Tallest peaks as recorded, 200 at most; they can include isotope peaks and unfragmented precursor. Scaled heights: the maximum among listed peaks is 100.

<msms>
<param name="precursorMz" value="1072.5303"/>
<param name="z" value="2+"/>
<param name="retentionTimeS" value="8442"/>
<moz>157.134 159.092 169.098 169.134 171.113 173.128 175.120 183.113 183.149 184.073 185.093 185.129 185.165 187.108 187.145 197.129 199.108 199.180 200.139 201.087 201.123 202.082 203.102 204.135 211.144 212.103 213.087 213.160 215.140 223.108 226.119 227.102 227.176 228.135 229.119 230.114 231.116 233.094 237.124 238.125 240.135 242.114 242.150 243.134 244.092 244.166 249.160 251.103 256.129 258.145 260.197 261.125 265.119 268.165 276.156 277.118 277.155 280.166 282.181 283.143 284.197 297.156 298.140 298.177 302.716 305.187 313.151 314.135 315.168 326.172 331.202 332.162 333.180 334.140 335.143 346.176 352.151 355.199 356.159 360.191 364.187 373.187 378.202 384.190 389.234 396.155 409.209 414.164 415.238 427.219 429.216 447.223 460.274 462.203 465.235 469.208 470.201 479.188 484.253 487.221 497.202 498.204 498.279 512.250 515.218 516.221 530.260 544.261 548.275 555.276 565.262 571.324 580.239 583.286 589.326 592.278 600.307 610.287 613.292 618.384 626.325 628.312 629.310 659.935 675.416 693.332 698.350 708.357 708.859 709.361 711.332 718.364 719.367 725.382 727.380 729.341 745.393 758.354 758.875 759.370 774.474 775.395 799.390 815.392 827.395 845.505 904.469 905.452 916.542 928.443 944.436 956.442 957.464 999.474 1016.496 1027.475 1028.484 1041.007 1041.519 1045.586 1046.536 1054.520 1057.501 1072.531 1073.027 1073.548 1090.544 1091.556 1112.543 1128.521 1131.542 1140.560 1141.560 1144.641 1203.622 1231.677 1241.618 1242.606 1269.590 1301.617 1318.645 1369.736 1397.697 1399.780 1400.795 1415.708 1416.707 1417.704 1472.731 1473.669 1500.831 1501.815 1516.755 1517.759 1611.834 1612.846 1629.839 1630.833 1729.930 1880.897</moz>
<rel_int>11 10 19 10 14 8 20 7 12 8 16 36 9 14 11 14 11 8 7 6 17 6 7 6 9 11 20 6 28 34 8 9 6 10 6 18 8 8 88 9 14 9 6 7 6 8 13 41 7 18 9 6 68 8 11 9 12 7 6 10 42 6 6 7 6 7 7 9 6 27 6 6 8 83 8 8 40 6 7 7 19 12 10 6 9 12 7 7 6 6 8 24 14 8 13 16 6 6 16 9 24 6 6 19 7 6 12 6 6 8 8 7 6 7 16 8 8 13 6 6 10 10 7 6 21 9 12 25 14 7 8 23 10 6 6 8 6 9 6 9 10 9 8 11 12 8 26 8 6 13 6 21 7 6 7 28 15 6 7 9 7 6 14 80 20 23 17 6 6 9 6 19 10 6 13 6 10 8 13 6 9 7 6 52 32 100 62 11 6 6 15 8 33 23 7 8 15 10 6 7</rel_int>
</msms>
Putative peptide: TYSYLTPDLWK[Carboxymethyl]EEALEK
ID confidence: 75%
Next best: none
Fragment matches:
ion	m/z
immonium W	159.092
a2+	237.124
a2+ 13C	238.125
y2-H2O+	258.145
b2+	265.119
y2+	276.156
internal-TPD	314.135
internal-PDL	326.172
b3-H2O+	334.140
b3-H2O+ 13C	335.143
internal-SYL-H2O	346.176
b3+	352.151
internal-YLT-H2O	360.191
internal-SYL	364.187
internal-YLT	378.202
internal-YSY-H2O	396.155
internal-YSY	414.164
internal-LTPD	427.219
y4+	460.274
internal-SYLT	465.235
a4+	487.221
b4-H2O+	497.202
b4-H2O+ 13C	498.204
internal-PDLW	512.250
b4+	515.218
y5+	589.326
b5-H2O+	610.287
internal-PDLWK[Carboxymethyl]	698.350
y11++	708.357
y11++ 13C	708.859
y11++ 13C2	709.361
b6-H2O+	711.332
y6+	718.364
y6+ 13C	719.367
b6+	729.341
y12++	758.875
y12++ 13C	759.370
internal-PDLWK[Carboxymethyl]E	827.395
y7+	904.469
b16++	999.474
b9+	1054.520
p++	1072.531
p++ 13C	1073.027
y8+	1090.544
y8+ 13C	1091.556
y9+	1203.622
y10-NH3+	1301.617
y10+	1318.645
y11-H2O+	1397.697
y11+	1415.708
y11+ 13C	1416.707
y11+ 13C2	1417.704
y12+	1516.755
y12+ 13C	1517.759
y13-H2O+	1611.834
y13-H2O+ 13C	1612.846
y13+	1629.839
y13+ 13C	1630.833

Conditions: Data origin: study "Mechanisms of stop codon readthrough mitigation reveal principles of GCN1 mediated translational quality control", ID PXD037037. The study covers Caenorhabditis elegans and Homo sapiens. The digest was prepared with trypsin. Instrument: Q Exactive HF (fragmentation by HCD).